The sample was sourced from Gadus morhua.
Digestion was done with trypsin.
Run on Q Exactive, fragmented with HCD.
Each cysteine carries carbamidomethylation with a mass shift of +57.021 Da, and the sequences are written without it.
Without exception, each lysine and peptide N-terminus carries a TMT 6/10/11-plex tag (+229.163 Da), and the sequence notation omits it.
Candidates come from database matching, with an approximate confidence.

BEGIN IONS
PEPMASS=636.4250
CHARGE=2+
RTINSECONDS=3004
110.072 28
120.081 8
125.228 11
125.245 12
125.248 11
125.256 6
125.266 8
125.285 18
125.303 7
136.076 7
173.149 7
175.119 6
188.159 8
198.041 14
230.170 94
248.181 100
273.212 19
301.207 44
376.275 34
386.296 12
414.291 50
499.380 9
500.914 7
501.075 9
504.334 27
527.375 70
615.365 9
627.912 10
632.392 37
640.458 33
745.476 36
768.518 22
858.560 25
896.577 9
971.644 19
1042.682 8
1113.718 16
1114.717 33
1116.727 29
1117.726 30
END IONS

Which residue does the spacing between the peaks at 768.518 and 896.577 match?
Difference 128.059, in line with glutamine (Q) (residue mass 128.059).

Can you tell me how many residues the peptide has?
Residue count: 7.

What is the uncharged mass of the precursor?
1270.835 Da; that is (m/z − 1.00728) times 2.

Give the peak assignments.
ion	m/z
intact tag	230.170
a1	273.212
b1	301.207
y1	376.275
a2	386.296
b2	414.291
a3	499.380
y2	504.334
b3	527.375
y3-NH3	615.365
p-NH3 2+	627.912
y3	632.392
b4	640.458
y4	745.476
b5	768.518
y5	858.560
b6	896.577
y6	971.644

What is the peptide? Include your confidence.
* ALLIQQK	confident

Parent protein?
Early endosome antigen 1 (EEA1, A0A8C5F4G0), residues 1152 to 1158.

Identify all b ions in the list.
b1, b2, b3, b4, b5 and b6.